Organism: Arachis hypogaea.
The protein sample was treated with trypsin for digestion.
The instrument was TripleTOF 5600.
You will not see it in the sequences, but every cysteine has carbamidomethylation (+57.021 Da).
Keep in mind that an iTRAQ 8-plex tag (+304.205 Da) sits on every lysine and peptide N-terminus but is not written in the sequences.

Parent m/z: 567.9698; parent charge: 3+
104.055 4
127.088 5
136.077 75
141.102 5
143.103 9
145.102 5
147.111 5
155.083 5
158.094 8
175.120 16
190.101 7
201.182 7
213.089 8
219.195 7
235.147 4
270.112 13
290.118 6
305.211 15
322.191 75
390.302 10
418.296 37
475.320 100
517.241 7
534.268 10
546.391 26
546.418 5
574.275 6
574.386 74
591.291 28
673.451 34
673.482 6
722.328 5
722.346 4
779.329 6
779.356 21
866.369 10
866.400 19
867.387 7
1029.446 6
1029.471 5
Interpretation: IGVVYSGMGPDFR
Est. probability: 0.99
Mods: only the fixed ones; Calculated monoisotopic mass: 1700.8863 Da; Mass error: +0.8 ppm; Matched intensity: 82%; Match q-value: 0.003; Peptide ends: one end was not made by the enzyme; Order not shown by the fragments: P10-D11
Assigned peaks: immonium M (104.055); GP-CO internal (127.088); immonium Y (136.077); GP internal (155.083); y1-NH3 (158.094); y1 (175.120); PD internal (213.089); tag ion (305.211); y2 (322.191); a1 (390.302); b1 (418.296); b2 (475.320); y4-NH3 (517.241); y4 (534.268); a3 (546.391); b3 (574.386); y5 (591.291); b4 (673.451); y6 (722.328); y7 (779.356); y8 (866.369); y9 (1029.446)